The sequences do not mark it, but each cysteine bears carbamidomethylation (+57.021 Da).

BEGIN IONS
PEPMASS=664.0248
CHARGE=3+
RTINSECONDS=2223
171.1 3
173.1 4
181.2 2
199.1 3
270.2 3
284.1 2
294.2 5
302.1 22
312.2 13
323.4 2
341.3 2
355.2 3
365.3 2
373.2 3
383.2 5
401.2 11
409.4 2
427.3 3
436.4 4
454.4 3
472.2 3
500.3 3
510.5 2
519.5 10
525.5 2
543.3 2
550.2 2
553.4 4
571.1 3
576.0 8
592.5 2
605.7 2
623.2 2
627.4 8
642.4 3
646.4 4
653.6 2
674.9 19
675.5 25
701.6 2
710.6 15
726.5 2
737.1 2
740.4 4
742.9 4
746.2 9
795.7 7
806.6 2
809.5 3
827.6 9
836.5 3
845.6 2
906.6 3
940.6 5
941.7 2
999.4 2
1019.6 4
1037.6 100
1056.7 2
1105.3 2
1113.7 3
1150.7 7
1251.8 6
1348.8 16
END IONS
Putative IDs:
1. DGEVVAAPTLPLSLSIDHR, very strong
Modifications: none
Precursor neutral mass: 1989.053 Da
Order not shown by the fragments: D1-G2, S15-I16, H18-R19
Interpreted peaks:
mz,ion
1037.6,y9
302.1,b3
674.9,y12 2+
1348.8,y12
710.6,y13 2+
312.2,y2
401.2,b4
519.5,y9 2+
827.6,y7
746.2,y14 2+
576.0,y10 2+
627.4,y5
795.7,y15 2+
1150.7,y10
1251.8,y11
383.2,b4-H2O
940.6,y8
294.2,y2-H2O
1019.6,y9-H2O
740.4,y6
173.1,b2
809.5,y7-H2O
642.4,b7
427.3,y3
373.2,a4
500.3,b5
284.1,b3-H2O
543.3,a6
941.7,y8 iso1

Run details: Sample details: run type: fraction series; organism: Candidatus Nanohaloarchaeum antarcticus with Halorubrum lacusprofundi (enrichment co-culture); material: cells (whole cell protein extract); extract: SDS-PAGE gel slice, in-gel trypsin digest; fraction: gel slice 95-175 kDa. For digestion, trypsin was used. The spectra were recorded on Orbitrap Fusion Lumos. Fragments were measured at unit resolution, so match them within 0.5 m/z.